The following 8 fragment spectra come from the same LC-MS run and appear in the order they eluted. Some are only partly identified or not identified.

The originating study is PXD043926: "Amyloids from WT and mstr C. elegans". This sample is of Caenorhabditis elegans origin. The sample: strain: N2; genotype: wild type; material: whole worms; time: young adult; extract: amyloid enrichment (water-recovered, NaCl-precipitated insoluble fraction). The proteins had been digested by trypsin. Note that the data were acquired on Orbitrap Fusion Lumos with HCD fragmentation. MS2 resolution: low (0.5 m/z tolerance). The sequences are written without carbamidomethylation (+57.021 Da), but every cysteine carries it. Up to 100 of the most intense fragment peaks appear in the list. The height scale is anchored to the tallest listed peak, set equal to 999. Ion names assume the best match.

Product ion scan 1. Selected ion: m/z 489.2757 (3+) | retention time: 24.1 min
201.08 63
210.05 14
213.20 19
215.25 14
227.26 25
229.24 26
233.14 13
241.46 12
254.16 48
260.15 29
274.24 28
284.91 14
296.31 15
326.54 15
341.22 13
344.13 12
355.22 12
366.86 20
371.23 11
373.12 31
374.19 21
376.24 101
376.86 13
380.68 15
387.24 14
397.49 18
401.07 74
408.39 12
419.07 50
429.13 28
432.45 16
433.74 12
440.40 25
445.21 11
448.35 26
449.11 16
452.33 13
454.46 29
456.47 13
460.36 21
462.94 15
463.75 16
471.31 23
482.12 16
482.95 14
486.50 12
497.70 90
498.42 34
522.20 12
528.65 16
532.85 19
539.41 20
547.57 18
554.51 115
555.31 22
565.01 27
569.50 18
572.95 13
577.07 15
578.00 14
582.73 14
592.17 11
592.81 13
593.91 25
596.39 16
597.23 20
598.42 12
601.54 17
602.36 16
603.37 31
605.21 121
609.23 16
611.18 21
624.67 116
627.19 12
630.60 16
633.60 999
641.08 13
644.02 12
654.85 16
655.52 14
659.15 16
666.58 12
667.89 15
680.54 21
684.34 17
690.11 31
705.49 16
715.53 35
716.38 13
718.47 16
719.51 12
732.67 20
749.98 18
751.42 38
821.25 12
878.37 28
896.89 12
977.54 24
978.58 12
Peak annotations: 201.08 [b2]; 366.86 [y6^2]; 448.35 [y7^2]; 497.70 [y8^2]; 554.51 [y9^2]; 605.21 [y10^2]; 624.67 [y11-18^2 or y11-17^2]; 633.60 [y11^2]; 690.11 [y12^2]
Likeliest peptide: SLGTIVYNTVSRR, secure, 98%
Modified residues: none | Share of listed intensity explained: 47% | Backbone bonds with an ion: 7 of 12

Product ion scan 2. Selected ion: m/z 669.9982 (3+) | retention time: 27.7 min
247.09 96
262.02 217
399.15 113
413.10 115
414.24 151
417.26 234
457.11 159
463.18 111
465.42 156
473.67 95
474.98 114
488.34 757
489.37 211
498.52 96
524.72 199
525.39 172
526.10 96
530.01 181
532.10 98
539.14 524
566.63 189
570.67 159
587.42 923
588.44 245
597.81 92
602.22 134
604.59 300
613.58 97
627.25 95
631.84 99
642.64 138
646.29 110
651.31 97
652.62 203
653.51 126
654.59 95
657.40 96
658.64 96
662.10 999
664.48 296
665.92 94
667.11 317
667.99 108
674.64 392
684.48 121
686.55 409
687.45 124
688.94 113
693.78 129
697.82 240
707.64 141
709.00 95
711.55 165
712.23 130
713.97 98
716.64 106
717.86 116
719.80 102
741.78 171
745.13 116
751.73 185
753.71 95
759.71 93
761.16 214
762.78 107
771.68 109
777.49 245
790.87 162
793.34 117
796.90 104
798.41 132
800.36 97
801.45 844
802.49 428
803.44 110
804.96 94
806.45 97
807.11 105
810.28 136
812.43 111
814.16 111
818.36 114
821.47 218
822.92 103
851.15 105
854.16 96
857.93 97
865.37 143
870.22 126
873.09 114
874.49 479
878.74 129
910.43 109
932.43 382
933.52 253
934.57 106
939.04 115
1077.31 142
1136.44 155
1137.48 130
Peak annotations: 262.02 [b2]; 399.15 [b3]; 417.26 [y3]; 465.42 [b8^2]; 488.34 [y4]; 489.37 [y4 iso1]; 539.14 [b9^2]; 587.42 [y5]; 588.44 [y5 iso1]; 604.59 [b10^2]; 662.10 [b11^2]; 686.55 [y6]; 687.45 [y6 iso1]; 711.55 [b12^2]; 761.16 [b13^2]; 801.45 [y7]; 802.49 [y7 iso1]; 932.43 [y8]; 933.52 [y8 iso1]
Likeliest peptide: TCHKFPTGFMDVVAIER, secure, 99%
Modified residues: only the fixed ones | Share of listed intensity explained: 40% | Backbone bonds with an ion: 9 of 16

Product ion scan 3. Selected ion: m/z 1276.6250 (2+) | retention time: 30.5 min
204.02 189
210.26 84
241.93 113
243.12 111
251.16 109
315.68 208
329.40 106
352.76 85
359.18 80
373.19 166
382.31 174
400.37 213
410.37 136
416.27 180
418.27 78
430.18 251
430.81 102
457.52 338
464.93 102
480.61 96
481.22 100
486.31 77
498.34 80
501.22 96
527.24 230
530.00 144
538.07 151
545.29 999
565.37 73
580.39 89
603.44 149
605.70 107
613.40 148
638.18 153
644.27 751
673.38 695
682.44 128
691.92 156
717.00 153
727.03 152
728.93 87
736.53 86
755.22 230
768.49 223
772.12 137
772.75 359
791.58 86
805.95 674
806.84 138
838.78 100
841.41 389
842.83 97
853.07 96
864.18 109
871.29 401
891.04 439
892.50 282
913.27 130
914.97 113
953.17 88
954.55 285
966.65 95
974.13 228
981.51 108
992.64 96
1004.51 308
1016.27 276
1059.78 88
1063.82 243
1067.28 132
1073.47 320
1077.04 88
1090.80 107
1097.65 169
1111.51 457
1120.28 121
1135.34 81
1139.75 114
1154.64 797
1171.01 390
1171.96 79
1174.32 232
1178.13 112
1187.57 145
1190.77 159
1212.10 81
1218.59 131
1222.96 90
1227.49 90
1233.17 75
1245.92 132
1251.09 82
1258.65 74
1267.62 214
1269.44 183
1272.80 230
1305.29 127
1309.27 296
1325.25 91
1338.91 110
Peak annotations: 359.18 [y3]; 373.19 [b4]; 416.27 [y4]; 430.18 [b5]; 527.24 [b6-18 or y5-18]; 545.29 [y5 or b6]; 644.27 [b7]; 673.38 [y6]; 755.22 [b8-17]; 772.12 [b8]; 805.95 [y16^2]; 841.41 [y17^2]; 871.29 [b9]; 891.04 [y18^2]; 1004.51 [y20^2 or b21^2]; 1073.47 [y10]; 1090.80 [y22^2]; 1154.64 [y24^2]; 1267.62 [parent-18^2]; 1272.80 [y12]
Likeliest peptide: [Acetyl]-SDAGGDVQVAPAAVAQGPMDKEGALR, secure, 99%
Modified residues: acetylation on the N-terminus | Share of listed intensity explained: 40% | Backbone bonds with an ion: 12 of 25

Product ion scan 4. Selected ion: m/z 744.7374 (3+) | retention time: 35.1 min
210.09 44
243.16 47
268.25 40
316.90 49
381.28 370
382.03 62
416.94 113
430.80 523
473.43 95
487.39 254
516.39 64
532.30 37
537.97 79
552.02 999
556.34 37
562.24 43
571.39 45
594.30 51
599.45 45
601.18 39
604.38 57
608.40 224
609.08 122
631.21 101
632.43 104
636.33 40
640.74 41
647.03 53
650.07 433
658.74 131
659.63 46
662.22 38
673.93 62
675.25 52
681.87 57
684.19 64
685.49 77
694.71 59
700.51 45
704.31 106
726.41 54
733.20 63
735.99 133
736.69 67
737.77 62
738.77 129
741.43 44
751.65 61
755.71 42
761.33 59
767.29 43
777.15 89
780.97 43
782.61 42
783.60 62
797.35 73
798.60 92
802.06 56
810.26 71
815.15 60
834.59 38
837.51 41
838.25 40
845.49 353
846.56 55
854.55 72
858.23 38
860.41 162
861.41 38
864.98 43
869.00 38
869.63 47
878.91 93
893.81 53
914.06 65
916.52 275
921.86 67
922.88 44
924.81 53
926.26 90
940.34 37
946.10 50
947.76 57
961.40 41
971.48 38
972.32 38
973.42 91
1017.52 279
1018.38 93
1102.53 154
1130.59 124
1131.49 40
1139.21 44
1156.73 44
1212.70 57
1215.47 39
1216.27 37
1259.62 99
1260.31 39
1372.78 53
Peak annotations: 268.25 [b2]; 381.28 [b6^2]; 430.80 [b7^2]; 487.39 [b8^2]; 516.39 [y4]; 552.02 [b9^2]; 608.40 [b10^2]; 631.21 [y5]; 632.43 [b5]; 658.74 [b11^2]; 726.41 [y6-18]; 735.99 [b13-18^2]; 738.77 [parent-18^3]; 761.33 [b6]; 845.49 [y7]; 846.56 [y7 iso1]; 860.41 [b7]; 861.41 [b7 iso1]; 869.63 [y15^2]; 916.52 [y8]; 973.42 [b8]; 1017.52 [y9]; 1018.38 [y9 iso1]; 1102.53 [b9]; 1130.59 [y10]; 1131.49 [y10 iso1]; 1259.62 [y11]; 1372.78 [y12]
Likeliest peptide: [Gln->pyro-Glu]-QRVQHEVIELTATIDQLQK, secure, 99%
Modified residues: cyclisation to pyroglutamate on the N-terminus | Share of listed intensity explained: 53% | Backbone bonds with an ion: 12 of 18

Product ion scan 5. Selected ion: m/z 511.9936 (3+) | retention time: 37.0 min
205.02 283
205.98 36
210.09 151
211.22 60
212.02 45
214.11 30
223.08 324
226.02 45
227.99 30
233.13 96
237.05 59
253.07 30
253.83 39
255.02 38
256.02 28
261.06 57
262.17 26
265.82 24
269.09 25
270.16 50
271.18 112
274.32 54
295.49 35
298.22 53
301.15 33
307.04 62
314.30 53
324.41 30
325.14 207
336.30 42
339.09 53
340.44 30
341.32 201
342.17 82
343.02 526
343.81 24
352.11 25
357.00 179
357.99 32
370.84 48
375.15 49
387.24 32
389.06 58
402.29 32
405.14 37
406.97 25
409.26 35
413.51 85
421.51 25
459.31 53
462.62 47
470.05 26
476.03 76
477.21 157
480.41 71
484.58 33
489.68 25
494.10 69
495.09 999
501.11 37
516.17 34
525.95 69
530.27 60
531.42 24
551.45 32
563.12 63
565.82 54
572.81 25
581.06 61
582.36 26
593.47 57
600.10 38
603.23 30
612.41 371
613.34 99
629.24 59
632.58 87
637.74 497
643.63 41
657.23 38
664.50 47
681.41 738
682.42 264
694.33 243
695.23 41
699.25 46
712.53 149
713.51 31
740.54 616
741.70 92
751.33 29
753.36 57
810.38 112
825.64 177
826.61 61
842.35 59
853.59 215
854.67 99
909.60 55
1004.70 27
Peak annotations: no ion series assigned
Likeliest peptide: no peptide assigned

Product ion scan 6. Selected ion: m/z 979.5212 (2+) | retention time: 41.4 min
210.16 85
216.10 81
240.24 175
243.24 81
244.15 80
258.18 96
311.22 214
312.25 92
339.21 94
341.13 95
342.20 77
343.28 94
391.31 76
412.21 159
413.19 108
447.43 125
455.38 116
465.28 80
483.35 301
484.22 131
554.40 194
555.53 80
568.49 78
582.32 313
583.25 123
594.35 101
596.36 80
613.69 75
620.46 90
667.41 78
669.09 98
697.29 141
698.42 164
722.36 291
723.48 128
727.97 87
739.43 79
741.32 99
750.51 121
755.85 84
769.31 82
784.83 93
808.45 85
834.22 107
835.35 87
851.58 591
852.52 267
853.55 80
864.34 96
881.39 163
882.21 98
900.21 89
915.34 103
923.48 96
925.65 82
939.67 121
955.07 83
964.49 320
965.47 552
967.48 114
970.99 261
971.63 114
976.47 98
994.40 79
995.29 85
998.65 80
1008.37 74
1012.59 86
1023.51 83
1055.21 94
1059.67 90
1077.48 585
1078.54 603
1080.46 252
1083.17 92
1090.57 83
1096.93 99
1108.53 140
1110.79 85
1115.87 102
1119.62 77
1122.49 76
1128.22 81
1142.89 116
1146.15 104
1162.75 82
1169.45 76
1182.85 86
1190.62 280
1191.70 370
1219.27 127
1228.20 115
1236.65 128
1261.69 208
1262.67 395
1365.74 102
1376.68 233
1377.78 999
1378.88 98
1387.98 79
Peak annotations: 240.24 [b2]; 341.13 [b3]; 412.21 [b4]; 465.28 [b5-18]; 483.35 [b5]; 484.22 [b5 iso1]; 554.40 [a6 or b11^2]; 582.32 [b6]; 583.25 [b6 iso1]; 594.35 [y5]; 697.29 [b7]; 722.36 [y6]; 723.48 [y6 iso1]; 851.58 [y7]; 852.52 [y7 iso1]; 881.39 [b9]; 882.21 [b9 iso1]; 964.49 [y8]; 976.47 [b10-18]; 1077.48 [y9]; 1090.57 [b11-17]; 1190.62 [y10]; 1236.65 [b12]; 1261.69 [y11]; 1376.68 [y12]
Likeliest peptide: [Gln->pyro-Glu]-QKTAAVDALLIEQFNTGR, secure, 99%
Modified residues: cyclisation to pyroglutamate on the N-terminus | Share of listed intensity explained: 35% | Backbone bonds with an ion: 12 of 17

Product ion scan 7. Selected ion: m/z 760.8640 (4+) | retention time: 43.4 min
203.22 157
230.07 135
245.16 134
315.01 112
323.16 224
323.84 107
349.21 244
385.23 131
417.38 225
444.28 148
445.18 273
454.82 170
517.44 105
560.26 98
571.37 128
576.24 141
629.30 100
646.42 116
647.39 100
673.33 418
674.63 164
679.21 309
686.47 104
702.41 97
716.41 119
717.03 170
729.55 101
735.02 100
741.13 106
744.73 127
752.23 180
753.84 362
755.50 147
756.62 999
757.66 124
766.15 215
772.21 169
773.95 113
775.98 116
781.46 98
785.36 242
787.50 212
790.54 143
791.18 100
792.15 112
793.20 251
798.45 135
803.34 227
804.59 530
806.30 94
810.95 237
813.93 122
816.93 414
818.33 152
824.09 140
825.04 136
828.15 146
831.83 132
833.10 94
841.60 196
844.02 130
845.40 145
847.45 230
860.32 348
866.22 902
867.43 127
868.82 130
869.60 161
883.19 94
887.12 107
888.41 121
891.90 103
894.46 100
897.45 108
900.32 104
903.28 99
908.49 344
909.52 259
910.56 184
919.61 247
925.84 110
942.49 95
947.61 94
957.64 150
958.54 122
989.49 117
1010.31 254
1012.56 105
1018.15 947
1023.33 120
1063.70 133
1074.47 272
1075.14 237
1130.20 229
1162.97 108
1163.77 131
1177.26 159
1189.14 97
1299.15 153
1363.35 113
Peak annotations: 349.21 [b3]; 444.28 [b4-18]; 445.18 [b4-17]; 517.44 [y4]; 576.24 [b5-17 or y9^2]; 646.42 [y5]; 679.21 [y17^3]; 756.62 [parent-18^4]; 803.34 [y13^2]; 816.93 [y21^3]; 868.82 [y14^2]; 908.49 [y7]; 989.49 [y16^2 or b9-17]; 1018.15 [y17^2]; 1023.33 [y8]; 1074.47 [y18^2]; 1189.14 [y20^2 or b21-18^2]
Likeliest peptide: QGYIMATQIGQIMHGMEQDFDEKTLR, secure, 99%
Modified residues: none | Share of listed intensity explained: 27% | Backbone bonds with an ion: 10 of 25

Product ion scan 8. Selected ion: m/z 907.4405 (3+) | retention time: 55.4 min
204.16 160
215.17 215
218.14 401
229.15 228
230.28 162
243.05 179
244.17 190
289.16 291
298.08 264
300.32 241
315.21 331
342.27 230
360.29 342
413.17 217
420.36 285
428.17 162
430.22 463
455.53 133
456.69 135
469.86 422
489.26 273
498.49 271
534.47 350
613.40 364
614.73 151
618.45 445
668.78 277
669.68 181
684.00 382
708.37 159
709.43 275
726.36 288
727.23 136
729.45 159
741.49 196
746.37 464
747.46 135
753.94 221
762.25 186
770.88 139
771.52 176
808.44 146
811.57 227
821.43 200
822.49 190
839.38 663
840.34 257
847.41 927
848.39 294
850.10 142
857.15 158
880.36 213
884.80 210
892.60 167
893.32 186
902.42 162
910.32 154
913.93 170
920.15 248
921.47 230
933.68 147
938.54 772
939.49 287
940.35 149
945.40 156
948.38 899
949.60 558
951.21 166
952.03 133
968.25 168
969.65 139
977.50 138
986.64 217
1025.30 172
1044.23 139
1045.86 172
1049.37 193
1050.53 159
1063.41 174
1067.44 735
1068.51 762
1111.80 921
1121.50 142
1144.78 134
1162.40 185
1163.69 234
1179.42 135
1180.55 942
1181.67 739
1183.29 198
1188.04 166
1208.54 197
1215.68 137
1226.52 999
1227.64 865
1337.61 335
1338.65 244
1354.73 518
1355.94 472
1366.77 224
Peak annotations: 218.14 [y2]; 289.16 [y3]; 342.27 [y4-18]; 360.29 [y4]; 420.36 [b8^2]; 469.86 [b9^2]; 489.26 [y5]; 534.47 [b10^2]; 613.40 [b6]; 618.45 [y6]; 684.00 [b12^2]; 708.37 [b7-18]; 726.36 [b7]; 727.23 [b7 iso1]; 746.37 [y7]; 747.46 [y7 iso1]; 770.88 [y13^2]; 821.43 [b8-18]; 839.38 [b8]; 840.34 [b8 iso1]; 847.41 [y8]; 848.39 [y8 iso1]; 921.47 [b9-17]; 938.54 [b9]; 939.49 [b9 iso1]; 948.38 [y9]; 1067.44 [b10]; 1111.80 [y19^2 or y10]; 1163.69 [b11-17]; 1180.55 [b11]; 1181.67 [b11 iso1]; 1226.52 [y11]; 1227.64 [y11 iso1]; 1354.73 [y12]; 1366.77 [b12]
Likeliest peptide: [Gln->pyro-Glu]-QSKGNDLLVEIWQDYTTQEEAAAK, secure, 99%
Modified residues: cyclisation to pyroglutamate on the N-terminus | Share of listed intensity explained: 54% | Backbone bonds with an ion: 16 of 23